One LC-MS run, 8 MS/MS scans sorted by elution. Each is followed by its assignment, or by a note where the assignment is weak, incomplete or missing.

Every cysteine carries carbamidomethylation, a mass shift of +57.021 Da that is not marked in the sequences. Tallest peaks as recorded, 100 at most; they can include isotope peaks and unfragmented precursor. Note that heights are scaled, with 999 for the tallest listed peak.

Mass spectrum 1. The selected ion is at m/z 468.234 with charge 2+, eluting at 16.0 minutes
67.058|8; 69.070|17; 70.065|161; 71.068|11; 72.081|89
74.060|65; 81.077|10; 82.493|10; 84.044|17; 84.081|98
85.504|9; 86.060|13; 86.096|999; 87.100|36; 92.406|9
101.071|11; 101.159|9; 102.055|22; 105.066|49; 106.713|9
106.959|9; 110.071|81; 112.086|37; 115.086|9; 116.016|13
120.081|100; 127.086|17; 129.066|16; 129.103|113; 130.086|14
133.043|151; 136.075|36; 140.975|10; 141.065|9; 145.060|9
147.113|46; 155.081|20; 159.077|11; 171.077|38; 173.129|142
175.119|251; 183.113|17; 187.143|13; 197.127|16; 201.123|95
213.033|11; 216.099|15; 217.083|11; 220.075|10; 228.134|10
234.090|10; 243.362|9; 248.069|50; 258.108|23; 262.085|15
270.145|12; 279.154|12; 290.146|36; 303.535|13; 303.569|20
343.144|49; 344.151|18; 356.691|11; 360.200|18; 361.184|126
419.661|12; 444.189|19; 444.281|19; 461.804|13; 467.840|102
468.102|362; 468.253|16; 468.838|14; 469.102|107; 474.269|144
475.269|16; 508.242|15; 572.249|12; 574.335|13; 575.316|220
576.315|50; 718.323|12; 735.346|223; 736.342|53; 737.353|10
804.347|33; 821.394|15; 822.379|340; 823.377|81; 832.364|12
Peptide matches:
1. ISCTIAN[+0.9840]R (prob. 99%)
Backbone bonds with an ion: 7 of 7
Peak identities: 175.119 y1, 290.146 y2, 361.184 y3, 474.269 y4, 575.316 y5, 735.346 y6, 822.379 y7, 201.123 b2, 279.154 y5-H2O^2, 718.323 y6-NH3, 183.113 b2-H2O, 343.144 b3-H2O, 444.189 b4-H2O, 173.129 a2, 220.075 internal SC-CO, 234.090 internal CT-CO, 248.069 internal SC, 262.085 internal CT, 74.060 imm T, 86.096 imm L/I, 112.086 imm R-NH3, 133.043 imm C(cam), 87.100 imm L/I isotope, 475.269 y4 isotope, 576.315 y5 isotope, 823.377 y7 isotope

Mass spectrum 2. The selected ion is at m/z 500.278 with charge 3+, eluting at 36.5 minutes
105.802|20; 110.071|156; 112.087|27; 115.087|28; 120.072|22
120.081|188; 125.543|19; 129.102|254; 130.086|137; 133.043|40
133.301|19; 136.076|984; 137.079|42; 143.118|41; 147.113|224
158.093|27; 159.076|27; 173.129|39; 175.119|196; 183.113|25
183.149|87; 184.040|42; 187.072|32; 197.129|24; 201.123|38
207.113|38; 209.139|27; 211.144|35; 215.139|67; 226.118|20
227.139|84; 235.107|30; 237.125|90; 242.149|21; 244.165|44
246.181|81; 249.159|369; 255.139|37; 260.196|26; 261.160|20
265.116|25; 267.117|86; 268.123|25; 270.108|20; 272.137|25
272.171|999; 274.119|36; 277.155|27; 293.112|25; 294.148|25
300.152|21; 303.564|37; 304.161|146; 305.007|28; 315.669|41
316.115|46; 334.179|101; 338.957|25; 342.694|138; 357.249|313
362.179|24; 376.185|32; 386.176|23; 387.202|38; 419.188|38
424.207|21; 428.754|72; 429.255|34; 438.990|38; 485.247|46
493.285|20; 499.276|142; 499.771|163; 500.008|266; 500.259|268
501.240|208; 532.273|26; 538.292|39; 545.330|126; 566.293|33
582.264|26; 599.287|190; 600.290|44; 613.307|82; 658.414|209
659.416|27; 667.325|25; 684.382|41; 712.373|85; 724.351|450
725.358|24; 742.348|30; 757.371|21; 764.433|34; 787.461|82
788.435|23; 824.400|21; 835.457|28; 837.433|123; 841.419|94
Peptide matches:
1. VNRN[+0.9840]NLELSTPLK (prob. 50%)
2. VN[+0.9840]RNNLELSTPLK (prob. 40%)
3. VNRNN[+0.9840]LELSTPLK (prob. 5%)
Peak identities, assuming the first: 147.113 y1, 260.196 y2, 357.249 y3, 545.330 y5, 658.414 y6, 787.461 y7, 485.247 b4, 599.287 b5, 300.152 b5^2, 712.373 b6, 841.419 b7, 129.102 y1-H2O, 130.086 y1-NH3, 582.264 b5-NH3, 824.400 b7-NH3, 684.382 a6, 112.087 imm R-NH3, 600.290 b5 isotope, 659.416 y6 isotope

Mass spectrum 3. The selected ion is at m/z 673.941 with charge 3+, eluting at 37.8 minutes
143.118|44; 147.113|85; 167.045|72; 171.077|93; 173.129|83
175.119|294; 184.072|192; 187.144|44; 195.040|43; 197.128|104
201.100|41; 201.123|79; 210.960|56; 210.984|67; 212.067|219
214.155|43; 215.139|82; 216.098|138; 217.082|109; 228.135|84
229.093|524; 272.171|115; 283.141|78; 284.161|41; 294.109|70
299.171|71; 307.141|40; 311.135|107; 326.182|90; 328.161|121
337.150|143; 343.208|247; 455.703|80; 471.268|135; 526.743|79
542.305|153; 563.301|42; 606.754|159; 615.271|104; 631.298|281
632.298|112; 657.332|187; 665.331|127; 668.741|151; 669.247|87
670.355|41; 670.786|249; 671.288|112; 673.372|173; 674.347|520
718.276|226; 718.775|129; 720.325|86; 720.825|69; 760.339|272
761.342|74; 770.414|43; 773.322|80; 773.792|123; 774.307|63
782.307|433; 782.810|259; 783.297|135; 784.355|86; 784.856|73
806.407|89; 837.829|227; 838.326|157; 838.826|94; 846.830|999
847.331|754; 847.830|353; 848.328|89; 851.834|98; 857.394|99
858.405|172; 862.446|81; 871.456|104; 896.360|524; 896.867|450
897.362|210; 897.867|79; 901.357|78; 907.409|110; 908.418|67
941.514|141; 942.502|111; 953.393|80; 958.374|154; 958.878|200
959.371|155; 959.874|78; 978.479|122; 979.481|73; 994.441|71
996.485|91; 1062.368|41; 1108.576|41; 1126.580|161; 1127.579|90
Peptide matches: none found

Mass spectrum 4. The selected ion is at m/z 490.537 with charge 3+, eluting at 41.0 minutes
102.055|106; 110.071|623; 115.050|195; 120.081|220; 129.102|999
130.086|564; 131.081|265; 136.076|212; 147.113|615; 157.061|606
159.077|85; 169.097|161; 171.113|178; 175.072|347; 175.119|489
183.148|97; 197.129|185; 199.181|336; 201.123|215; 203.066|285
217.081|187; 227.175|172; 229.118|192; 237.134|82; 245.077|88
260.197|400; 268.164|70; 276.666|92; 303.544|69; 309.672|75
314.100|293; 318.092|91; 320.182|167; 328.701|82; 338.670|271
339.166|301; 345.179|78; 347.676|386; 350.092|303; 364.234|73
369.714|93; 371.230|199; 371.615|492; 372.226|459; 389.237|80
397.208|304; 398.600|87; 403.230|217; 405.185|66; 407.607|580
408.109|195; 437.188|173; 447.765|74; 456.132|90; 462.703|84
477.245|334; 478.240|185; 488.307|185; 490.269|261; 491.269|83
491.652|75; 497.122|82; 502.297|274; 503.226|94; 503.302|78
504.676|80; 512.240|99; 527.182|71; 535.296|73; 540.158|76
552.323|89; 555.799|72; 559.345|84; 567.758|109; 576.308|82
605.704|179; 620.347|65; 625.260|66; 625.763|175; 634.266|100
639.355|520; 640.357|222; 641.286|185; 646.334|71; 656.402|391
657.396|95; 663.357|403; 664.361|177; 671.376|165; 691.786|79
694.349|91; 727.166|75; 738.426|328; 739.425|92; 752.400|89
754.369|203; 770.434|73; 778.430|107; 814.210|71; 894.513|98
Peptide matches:
1. SDDEVDDPAVELK and a calcium ion in place of two protons (+37.947 Da), position not fixed by the fragments (prob. 90%)
Peak identities: 147.113 y1, 260.197 y2, 389.237 y3, 488.307 y4, 559.345 y5, 656.402 y6, 328.701 y6^2, 405.185 y7^2, 462.703 y8^2, 512.240 y9^2, 634.266 y11^2, 691.786 y12^2, 203.066 b2, 318.092 b3, 814.210 b7, 129.102 y1-H2O, 130.086 y1-NH3, 371.230 y3-H2O, 503.226 y9-H2O^2, 567.758 y10-H2O^2, 625.260 y11-H2O^2, 625.763 y11-NH3^2, 175.072 a2, 268.164 internal PAV, 397.208 internal PAVE, 497.122 internal EVDD[+37.9469], 102.055 imm E

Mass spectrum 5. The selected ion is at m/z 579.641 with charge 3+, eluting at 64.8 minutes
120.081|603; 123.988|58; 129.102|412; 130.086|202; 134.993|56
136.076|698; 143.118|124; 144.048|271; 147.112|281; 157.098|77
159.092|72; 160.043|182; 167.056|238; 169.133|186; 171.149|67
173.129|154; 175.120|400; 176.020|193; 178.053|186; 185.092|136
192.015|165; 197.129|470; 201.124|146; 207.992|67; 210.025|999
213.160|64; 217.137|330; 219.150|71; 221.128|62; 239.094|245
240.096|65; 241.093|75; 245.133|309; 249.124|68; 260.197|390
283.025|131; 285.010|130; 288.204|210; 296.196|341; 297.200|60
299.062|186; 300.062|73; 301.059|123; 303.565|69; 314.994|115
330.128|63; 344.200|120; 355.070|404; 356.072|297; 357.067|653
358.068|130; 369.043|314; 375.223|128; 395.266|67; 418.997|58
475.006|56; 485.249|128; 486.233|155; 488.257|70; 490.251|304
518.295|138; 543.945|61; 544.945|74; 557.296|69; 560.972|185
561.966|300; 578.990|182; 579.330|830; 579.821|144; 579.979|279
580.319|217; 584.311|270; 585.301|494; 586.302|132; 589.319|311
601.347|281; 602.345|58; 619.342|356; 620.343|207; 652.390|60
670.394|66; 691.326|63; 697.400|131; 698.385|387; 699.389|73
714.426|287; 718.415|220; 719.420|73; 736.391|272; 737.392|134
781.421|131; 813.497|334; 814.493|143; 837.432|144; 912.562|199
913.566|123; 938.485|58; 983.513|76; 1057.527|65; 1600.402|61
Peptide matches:
1. N[+0.9840]RDVVLTTTFVDDIK (prob. 98%)
Backbone bonds with an ion: 11 of 14
Peak identities: 147.112 y1, 260.197 y2, 375.223 y3, 490.251 y4, 589.319 y5, 736.391 y6, 837.432 y7, 938.485 y8, 486.233 b4, 585.301 b5, 698.385 b6, 129.102 y1-H2O, 130.086 y1-NH3, 781.421 b7-H2O, 983.513 b9-H2O, 670.394 a6, 330.128 internal VDD, 120.081 imm F, 586.302 b5 isotope, 699.389 b6 isotope, 737.392 y6 isotope

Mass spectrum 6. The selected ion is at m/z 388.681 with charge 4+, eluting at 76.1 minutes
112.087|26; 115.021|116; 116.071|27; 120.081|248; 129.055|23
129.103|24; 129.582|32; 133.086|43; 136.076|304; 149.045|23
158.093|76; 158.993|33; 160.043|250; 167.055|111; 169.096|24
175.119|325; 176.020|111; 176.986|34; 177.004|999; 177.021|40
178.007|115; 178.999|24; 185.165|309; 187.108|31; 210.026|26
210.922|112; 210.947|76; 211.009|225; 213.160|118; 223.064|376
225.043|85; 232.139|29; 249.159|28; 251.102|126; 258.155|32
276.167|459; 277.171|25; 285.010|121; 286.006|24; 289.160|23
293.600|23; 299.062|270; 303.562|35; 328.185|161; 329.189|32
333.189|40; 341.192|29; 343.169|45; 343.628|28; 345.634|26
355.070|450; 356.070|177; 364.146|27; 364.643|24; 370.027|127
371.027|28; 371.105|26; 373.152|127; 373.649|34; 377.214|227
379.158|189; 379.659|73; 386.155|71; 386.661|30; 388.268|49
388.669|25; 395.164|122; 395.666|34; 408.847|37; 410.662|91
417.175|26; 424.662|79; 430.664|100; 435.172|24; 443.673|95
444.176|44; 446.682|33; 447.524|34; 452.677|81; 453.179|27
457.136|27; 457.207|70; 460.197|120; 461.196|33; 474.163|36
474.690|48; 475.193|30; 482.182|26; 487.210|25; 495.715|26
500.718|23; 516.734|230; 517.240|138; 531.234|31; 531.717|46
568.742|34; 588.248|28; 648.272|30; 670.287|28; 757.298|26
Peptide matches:
1. LVDYLDVGFDTTR plus a calcium ion in place of two protons (+37.947 Da), site not determined (prob. 90%)
Peak identities: 175.119 y1, 276.167 y2, 377.214 y3, 474.690 y8^2, 531.234 y9^2, 213.160 b2, 328.185 b3, 158.093 y1-NH3, 258.155 y2-H2O, 129.582 y2-H2O^2, 185.165 a2, 457.136 internal D[+37.9469]VGF, 112.087 imm R-NH3, 120.081 imm F, 136.076 imm Y, 277.171 y2 isotope, 329.189 b3 isotope, 475.193 y8^2 isotope

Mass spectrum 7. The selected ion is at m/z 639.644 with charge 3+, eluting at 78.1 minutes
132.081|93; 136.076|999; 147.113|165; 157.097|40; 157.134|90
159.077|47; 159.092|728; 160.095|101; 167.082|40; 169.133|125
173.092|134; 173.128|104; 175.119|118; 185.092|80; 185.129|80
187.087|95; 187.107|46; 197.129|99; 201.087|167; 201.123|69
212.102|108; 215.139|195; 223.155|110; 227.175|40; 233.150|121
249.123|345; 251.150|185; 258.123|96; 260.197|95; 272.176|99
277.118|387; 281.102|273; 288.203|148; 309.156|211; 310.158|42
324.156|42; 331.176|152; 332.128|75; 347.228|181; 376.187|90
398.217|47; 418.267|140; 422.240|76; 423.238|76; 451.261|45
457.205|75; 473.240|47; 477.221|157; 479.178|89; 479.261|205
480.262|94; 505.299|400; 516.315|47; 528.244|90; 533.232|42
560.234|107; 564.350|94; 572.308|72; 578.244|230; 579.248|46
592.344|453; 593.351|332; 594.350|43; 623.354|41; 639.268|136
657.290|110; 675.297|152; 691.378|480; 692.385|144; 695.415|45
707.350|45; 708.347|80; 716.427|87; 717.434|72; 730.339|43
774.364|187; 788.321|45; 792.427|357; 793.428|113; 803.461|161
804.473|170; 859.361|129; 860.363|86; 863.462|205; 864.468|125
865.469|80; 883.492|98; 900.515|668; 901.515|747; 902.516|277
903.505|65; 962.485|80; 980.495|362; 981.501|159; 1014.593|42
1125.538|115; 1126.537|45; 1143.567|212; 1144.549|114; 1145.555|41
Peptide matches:
1. FEVDSPVYN[+0.9840]ATWSASLK as its M+2 isotope (prob. 90%)
Backbone bonds with an ion: 13 of 16
Peak identities: 147.113 y1, 260.197 y2, 347.228 y3, 418.267 y4, 505.299 y5, 691.378 y6, 792.427 y7, 863.462 y8, 277.118 b2, 376.187 b3, 578.244 b5, 675.297 b6, 774.364 b7, 201.123 y4-NH3^2, 560.234 b5-H2O, 657.290 b6-H2O, 249.123 a2, 136.076 imm Y, 159.092 imm W, 160.095 imm W isotope, 579.248 b5 isotope, 692.385 y6 isotope, 793.428 y7 isotope, 864.468 y8 isotope, 865.469 y8 2nd isotope

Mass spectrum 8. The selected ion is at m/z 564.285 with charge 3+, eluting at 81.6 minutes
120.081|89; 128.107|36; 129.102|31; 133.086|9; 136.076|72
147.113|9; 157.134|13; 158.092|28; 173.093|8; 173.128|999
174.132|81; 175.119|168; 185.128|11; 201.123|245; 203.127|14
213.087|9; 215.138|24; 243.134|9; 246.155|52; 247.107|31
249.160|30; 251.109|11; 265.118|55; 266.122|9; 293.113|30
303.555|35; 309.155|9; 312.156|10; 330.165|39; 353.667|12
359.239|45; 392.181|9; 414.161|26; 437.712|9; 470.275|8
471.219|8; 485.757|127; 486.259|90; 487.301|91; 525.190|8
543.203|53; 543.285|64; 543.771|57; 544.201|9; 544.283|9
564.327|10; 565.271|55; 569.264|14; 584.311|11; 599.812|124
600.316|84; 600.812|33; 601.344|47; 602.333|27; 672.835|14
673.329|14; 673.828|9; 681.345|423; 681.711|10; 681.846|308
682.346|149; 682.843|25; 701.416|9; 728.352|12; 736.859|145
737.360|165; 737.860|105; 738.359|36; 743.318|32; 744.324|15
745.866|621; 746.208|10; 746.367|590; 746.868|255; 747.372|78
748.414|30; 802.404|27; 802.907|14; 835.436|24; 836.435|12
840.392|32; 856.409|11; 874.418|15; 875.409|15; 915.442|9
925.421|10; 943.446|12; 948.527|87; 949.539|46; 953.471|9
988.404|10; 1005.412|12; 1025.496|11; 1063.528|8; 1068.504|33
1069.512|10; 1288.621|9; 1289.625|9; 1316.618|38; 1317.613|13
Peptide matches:
1. SLEYLDLSFNQIAR with a sodium ion in place of a proton (+21.982 Da) (unlocalised) (prob. 90%)
Peak identities: 175.119 y1, 246.155 y2, 359.239 y3, 487.301 y4, 601.344 y5, 748.414 y6, 835.436 y7, 948.527 y8, 599.812 y10^2, 681.345 y11^2, 745.866 y12^2, 802.404 y13^2, 201.123 b2, 330.165 b3, 743.318 b6, 856.409 b7, 943.446 b8, 158.092 y1-NH3, 470.275 y4-NH3, 584.311 y5-NH3, 1068.504 y9-NH3, 672.835 y11-NH3^2, 736.859 y12-H2O^2, 737.360 y12-NH3^2, 312.156 b3-H2O, 925.421 b8-H2O, 173.128 a2, 915.442 a8, 157.134 internal IA-CO, 185.128 internal IA, 215.138 internal LE-CO, 243.134 internal LE, 265.118 internal EY-CO, 293.113 internal EY, 414.161 internal YLD[+21.9819], 543.203 internal EYLD[+21.9819], 120.081 imm F, 136.076 imm Y, 174.132 a2 isotope, 266.122 internal EY-CO isotope, 544.201 internal EYLD[+21.9819] isotope, 600.316 y10^2 isotope, 600.812 y10^2 2nd isotope, 681.846 y11^2 isotope, 682.346 y11^2 2nd isotope, 682.843 y11^2 3rd isotope, 737.860 y12-NH3^2 isotope, 738.359 y12-NH3^2 2nd isotope, 744.324 b6 isotope, 746.367 y12^2 isotope, 746.868 y12^2 2nd isotope, 747.372 y12^2 3rd isotope, 802.907 y13^2 isotope, 836.435 y7 isotope, 949.539 y8 isotope, 1069.512 y9-NH3 isotope

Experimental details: Sample origin: Homo sapiens. Experimental condition: material: aortic valve leaflet; extract: 4 M guanidine hydrochloride extract (core matrisome), deglycosylated. Protein cleavage by trypsin. The mass spectrometer used was Q Exactive HF, with HCD as the fragmentation method.